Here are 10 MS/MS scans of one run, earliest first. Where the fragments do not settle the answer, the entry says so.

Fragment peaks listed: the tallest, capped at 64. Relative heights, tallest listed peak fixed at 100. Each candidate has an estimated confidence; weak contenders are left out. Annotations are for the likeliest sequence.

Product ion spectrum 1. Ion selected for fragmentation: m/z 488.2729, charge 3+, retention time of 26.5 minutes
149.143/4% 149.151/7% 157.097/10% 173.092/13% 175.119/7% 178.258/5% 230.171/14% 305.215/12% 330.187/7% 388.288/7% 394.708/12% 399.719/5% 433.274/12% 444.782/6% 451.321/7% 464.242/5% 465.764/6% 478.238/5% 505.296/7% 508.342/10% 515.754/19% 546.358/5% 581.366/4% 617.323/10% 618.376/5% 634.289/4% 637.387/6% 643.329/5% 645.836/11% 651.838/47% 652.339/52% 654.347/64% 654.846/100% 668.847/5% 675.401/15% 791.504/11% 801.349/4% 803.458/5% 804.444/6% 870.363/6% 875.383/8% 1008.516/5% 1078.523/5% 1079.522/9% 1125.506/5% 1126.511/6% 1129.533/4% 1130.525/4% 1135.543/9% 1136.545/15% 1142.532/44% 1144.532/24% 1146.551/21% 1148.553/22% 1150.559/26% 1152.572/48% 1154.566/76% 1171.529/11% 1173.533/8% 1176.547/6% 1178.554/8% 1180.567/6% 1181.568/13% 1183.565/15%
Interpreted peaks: 305.215 -> cleaved tag; 330.187 -> y3++; 394.708 -> y4++; 433.274 -> b1; 451.321 -> y1; 508.342 -> y2; 546.358 -> b2; 675.401 -> b3; 804.444 -> b4
Candidate sequences:
1. (+304.21)-QLEEEGK(+304.21) and a sodium ion in place of a proton (+21.982 Da), position not fixed by the fragments, 0.40

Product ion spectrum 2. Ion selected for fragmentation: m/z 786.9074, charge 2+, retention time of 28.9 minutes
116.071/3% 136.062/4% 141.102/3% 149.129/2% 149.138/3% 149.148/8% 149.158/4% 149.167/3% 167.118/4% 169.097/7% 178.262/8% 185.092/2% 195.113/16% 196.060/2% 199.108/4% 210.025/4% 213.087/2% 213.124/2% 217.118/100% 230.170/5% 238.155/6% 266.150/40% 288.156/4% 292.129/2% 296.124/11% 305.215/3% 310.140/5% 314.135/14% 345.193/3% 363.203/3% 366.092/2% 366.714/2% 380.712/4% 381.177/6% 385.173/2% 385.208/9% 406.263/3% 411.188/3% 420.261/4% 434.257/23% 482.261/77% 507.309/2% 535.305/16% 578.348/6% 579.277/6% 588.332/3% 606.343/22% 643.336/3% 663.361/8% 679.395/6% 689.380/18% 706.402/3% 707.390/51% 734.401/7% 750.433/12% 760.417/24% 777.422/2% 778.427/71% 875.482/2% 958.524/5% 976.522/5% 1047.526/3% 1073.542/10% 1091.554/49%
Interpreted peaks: 141.102 -> int. AP-CO; 167.118 -> int. PP-CO; 169.097 -> int. AP; 185.092 -> int. DP-CO; 195.113 -> int. PP; 199.108 -> y2-H2O; 213.087 -> int. DP; 217.118 -> y2; 266.150 -> int. PPA; 288.156 -> y3; 296.124 -> int. PTD-H2O; 305.215 -> cleaved tag; 310.140 -> int. DPP; 314.135 -> int. PTD; 363.203 -> int. PPAP; 381.177 -> int. DPPA; 385.173 -> int. APTD; 385.208 -> y4; 406.263 -> a1; 411.188 -> int. PTDP; 434.257 -> b1; 482.261 -> y5; 507.309 -> a2; 535.305 -> b2; 578.348 -> a3; 579.277 -> y6-H2O; 588.332 -> b3-H2O; 606.343 -> b3; 679.395 -> a4; 689.380 -> b4-H2O; 707.390 -> b4; 750.433 -> a5; 760.417 -> b5-H2O; 778.427 -> b5; 875.482 -> b6; 958.524 -> b7-H2O; 976.522 -> b7; 1073.542 -> b8-H2O; 1091.554 -> b8
Candidate sequences:
1. (+304.21)-ETATAPTDPPAPT, 0.99
Molecular formula: C62[13C]7H110N14[15N]2O25 | Error: -0.1 ppm | Cleavages seen: 11 of 12 | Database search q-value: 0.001 | From protein: ATP-dependent Clp protease proteolytic subunit, mitochondrial (Clpp, O88696) | Organism: Mus musculus | Stretches of unproven order: P12-T13

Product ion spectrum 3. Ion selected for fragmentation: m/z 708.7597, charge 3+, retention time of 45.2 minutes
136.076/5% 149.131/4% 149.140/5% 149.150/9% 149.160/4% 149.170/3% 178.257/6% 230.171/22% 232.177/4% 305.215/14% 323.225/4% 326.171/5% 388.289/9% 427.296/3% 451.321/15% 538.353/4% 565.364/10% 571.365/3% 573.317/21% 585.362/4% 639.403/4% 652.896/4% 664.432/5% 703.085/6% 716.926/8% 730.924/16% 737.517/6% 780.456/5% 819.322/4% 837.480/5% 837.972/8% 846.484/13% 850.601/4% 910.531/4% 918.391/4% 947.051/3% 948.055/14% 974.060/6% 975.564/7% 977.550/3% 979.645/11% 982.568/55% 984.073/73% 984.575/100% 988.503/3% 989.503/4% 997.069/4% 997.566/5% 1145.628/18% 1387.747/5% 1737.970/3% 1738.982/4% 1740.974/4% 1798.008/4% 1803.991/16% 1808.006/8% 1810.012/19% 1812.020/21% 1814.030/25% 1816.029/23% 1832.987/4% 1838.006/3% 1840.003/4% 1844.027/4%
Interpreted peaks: no assignments
Candidate sequences: unknown

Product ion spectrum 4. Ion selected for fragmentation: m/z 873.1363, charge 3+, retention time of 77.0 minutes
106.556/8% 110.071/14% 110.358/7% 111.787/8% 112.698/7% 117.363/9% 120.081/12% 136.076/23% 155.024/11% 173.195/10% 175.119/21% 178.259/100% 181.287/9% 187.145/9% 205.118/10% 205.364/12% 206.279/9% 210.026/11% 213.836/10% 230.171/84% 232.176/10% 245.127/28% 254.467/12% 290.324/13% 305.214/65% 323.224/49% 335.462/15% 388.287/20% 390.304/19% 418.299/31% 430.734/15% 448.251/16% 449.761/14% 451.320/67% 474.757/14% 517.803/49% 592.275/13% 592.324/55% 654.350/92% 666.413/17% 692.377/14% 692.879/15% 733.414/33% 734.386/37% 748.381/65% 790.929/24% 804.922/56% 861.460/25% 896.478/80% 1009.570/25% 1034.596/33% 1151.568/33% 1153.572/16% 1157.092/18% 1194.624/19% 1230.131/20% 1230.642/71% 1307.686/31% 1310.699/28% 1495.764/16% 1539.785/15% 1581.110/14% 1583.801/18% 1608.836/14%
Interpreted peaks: 120.081 -> imm. F; 136.076 -> imm. Y; 305.214 -> cleaved tag; 390.304 -> a1; 418.299 -> b1; 451.320 -> y1; 517.803 -> b6++; 654.350 -> b9++; 666.413 -> b3; 733.414 -> y4; 748.381 -> b11++; 804.922 -> b12++; 861.460 -> b13++; 896.478 -> y5; 1009.570 -> y6; 1034.596 -> b6; 1307.686 -> b9; 1310.699 -> y9; 1495.764 -> b11; 1583.801 -> y12; 1608.836 -> b12
Candidate sequences:
1. (+304.21)-ITFRPDSADGMLLYN(-17.03)GQK(+304.21), 0.50
2. (+304.21)-ITFRPDSADGMLLYNGQ(-17.03)K(+304.21), 0.25
Same sequence; the site is what is uncertain.

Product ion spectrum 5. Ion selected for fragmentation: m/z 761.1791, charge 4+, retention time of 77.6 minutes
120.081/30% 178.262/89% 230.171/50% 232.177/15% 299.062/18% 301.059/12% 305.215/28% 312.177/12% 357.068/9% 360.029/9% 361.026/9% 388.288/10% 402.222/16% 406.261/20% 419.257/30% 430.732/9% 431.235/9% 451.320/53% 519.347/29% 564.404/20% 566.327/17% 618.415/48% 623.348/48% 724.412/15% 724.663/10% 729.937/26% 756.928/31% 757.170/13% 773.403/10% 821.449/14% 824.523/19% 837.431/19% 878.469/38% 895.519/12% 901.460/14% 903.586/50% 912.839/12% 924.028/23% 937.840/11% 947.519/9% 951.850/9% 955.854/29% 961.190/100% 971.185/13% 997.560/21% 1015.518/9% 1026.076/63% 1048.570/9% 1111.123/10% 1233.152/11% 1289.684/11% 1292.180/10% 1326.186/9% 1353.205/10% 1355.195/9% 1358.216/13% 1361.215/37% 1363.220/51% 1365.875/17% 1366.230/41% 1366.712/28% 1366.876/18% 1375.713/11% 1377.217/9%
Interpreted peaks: 120.081 -> imm. F; 305.215 -> cleaved tag; 419.257 -> b1; 566.327 -> b2; 623.348 -> b3; 756.928 -> p-NH3++++; 821.449 -> b5; 878.469 -> b6; 895.519 -> y10++; 924.028 -> y11++; 997.560 -> y12++; 1026.076 -> y13++; 1048.570 -> b8; 1111.123 -> y15++
Candidate sequences:
1. (+304.21)-NFGPTGIGFGGLTQQVEK(+304.21)K(+304.21)E + a sodium ion in place of a proton (+21.982 Da) (site open), 0.40

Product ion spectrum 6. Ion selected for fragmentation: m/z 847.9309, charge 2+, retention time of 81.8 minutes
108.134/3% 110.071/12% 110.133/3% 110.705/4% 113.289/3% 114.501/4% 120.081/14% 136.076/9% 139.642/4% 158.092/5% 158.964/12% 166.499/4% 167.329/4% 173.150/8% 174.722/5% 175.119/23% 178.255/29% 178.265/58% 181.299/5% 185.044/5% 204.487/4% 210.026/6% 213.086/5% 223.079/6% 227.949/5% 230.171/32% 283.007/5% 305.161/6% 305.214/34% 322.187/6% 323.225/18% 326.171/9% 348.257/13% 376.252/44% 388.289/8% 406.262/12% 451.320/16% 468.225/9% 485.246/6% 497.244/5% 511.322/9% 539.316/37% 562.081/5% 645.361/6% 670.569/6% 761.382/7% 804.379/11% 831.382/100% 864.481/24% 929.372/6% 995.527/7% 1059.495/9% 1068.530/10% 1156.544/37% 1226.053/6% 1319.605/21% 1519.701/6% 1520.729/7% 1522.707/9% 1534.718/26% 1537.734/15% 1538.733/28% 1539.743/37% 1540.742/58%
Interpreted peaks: 120.081 -> imm. F; 136.076 -> imm. Y; 158.092 -> y1-NH3; 175.119 -> y1; 305.161 -> y2-NH3; 305.214 -> cleaved tag; 322.187 -> y2; 326.171 -> int. PLD; 348.257 -> a1; 376.252 -> b1; 468.225 -> y3-NH3; 485.246 -> y3; 511.322 -> a2; 539.316 -> b2; 831.382 -> y6; 864.481 -> b5; 929.372 -> y7-NH3; 995.527 -> b6; 1059.495 -> y8; 1156.544 -> y9; 1319.605 -> y10; 1520.729 -> b10
Candidate sequences:
1. (+304.21)-AYPLDMSQYFR, 0.99
Molecular formula: C72[13C]7H116N16[15N]2O21S | Error: +0.8 ppm | Cleavages seen: 8 of 10 | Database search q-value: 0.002 | From protein: Carnitine O-palmitoyltransferase 2, mitochondrial (Cpt2, P52825) | Organism: Mus musculus | Stretches of unproven order: L4-D5, S7-Q8

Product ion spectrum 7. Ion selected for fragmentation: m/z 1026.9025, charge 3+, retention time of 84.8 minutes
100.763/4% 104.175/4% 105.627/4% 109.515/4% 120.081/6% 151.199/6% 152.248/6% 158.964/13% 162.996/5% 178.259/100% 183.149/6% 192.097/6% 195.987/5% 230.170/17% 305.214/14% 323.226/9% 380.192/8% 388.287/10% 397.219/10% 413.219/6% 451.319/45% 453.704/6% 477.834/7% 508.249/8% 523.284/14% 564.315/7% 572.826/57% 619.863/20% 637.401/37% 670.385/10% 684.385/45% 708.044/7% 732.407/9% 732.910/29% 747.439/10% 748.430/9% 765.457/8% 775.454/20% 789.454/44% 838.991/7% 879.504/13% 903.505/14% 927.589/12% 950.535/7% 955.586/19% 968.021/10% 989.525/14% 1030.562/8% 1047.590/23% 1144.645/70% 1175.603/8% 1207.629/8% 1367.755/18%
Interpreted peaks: 305.214 -> cleaved tag; 380.192 -> int. PPAN; 451.319 -> y1; 508.249 -> int. PPANQ; 523.284 -> b1; 564.315 -> y7-NH3++; 572.826 -> y7++; 619.863 -> b4++; 637.401 -> y2; 684.385 -> b5++; 732.910 -> b6++; 748.430 -> y3-NH3; 765.457 -> y3; 789.454 -> b7++; 838.991 -> b8++; 879.504 -> y4; 903.505 -> b9++; 927.589 -> a2; 950.535 -> y5; 955.586 -> b2; 968.021 -> b10++; 1030.562 -> y6-NH3; 1047.590 -> y6; 1144.645 -> y7; 1367.755 -> b5
Candidate sequences:
1. (+304.21)-W(+31.99)K(+304.21)PWEPLVEEPPANQWK(+304.21), 0.90
Molecular formula: C127[13C]21H219N27[15N]6O37 | Error: +2.0 ppm | Cleavages seen: 15 of 16 | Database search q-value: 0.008 | From protein: NADH dehydrogenase [ubiquinone] 1 alpha subcomplex subunit 5 (Ndufa5, Q9CPP6) | Organism: Mus musculus | Stretches of unproven order: P3-W4

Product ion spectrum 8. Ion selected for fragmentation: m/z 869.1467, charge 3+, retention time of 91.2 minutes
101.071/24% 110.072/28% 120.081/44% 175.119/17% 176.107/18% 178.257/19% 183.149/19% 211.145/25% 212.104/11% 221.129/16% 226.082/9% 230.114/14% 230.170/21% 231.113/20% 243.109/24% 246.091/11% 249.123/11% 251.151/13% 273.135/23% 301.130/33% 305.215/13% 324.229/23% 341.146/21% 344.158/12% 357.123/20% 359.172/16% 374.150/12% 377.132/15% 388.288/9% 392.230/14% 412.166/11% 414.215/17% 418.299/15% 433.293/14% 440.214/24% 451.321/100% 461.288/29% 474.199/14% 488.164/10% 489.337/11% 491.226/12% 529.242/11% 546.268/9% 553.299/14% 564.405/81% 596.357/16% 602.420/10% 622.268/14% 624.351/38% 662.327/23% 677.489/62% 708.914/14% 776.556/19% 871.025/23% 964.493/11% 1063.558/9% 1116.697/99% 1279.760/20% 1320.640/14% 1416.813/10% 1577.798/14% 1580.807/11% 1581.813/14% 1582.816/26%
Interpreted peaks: 101.071 -> imm. Q; 110.072 -> imm. H; 120.081 -> imm. F; 183.149 -> int. LP-CO; 211.145 -> int. LP; 212.104 -> int. PN; 221.129 -> a2; 230.114 -> int. TQ; 231.113 -> b2-H2O; 243.109 -> int. QN; 246.091 -> int. NM; 249.123 -> b2; 251.151 -> int. IH; 273.135 -> int. HY-CO; 301.130 -> int. HY; 305.215 -> cleaved tag; 324.229 -> int. LPI; 341.146 -> int. PNE; 344.158 -> int. TQN; 359.172 -> b3-H2O; 374.150 -> int. QNM; 377.132 -> int. NMM; 414.215 -> int. IHY; 440.214 -> int. PNEV; 451.321 -> y1; 461.288 -> int. PIIH; 474.199 -> b4-NH3; 491.226 -> b4; 553.299 -> int. PNEVI; 564.405 -> y2; 622.268 -> b5; 624.351 -> int. PIIHY; 677.489 -> y3; 708.914 -> y9++; 776.556 -> y4; 1116.697 -> y7; 1279.760 -> y8; 1416.813 -> y9
Candidate sequences:
1. FTQNMMLPIIHYPNEVIIK(+304.21), 0.99
Molecular formula: C115[13C]7H194N26[15N]2O30S2 | Error: +1.9 ppm | Cleavages seen: 10 of 18 | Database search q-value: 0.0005 | From protein: NAD(P)H oxidoreductase RTN4IP1, mitochondrial (Rtn4ip1, Q924D0) | Organism: Mus musculus | Stretches of unproven order: F1-T2, Q3-N4, M6-I10, P13-E15

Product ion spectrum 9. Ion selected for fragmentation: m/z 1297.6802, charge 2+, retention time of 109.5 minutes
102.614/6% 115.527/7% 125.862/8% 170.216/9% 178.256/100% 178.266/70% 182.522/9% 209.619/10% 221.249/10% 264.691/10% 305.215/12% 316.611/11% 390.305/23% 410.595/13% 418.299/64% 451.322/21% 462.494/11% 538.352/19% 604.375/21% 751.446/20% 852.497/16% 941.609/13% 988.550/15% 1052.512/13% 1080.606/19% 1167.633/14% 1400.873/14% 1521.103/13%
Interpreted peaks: 305.215 -> cleaved tag; 390.305 -> a1; 418.299 -> b1; 451.322 -> y1; 538.352 -> y2; 604.375 -> b2; 751.446 -> b3; 852.497 -> b4; 988.550 -> y5; 1080.606 -> b6; 1167.633 -> b7
Candidate sequences:
1. (+304.21)-LWFTLDSPPEDWTYSK(+304.21) picked at isotope +1, 0.99
Molecular formula: C111[13C]14H179N21[15N]4O34 | Cleavages seen: 9 of 15 | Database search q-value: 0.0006 | From protein: NADH-cytochrome b5 reductase 1 (Cyb5r1, Q9DB73) | Organism: Mus musculus | Stretches of unproven order: L5-D6, P8-D11, W12-Y14

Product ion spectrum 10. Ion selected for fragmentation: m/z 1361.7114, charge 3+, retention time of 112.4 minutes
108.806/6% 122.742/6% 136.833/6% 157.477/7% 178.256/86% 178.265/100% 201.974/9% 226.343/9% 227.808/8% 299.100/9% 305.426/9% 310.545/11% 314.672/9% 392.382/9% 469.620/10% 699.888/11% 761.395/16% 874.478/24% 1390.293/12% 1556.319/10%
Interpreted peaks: 761.395 -> b5; 874.478 -> b6; 1556.319 -> y25++
Candidate sequences:
1. (+304.21)-GC(+57.02)PAALPLSNLYETMGVVGSTTTQLYTDRTEK(+304.21) picked at isotope +1, 0.60

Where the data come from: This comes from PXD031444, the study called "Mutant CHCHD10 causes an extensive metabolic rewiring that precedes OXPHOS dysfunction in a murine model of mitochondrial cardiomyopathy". Origin (species): Mus musculus. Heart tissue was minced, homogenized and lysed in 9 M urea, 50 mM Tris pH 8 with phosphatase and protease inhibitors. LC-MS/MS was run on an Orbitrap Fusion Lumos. The sample: material: heart. Proteins were digested with trypsin. Acquired on Orbitrap Fusion Lumos with HCD.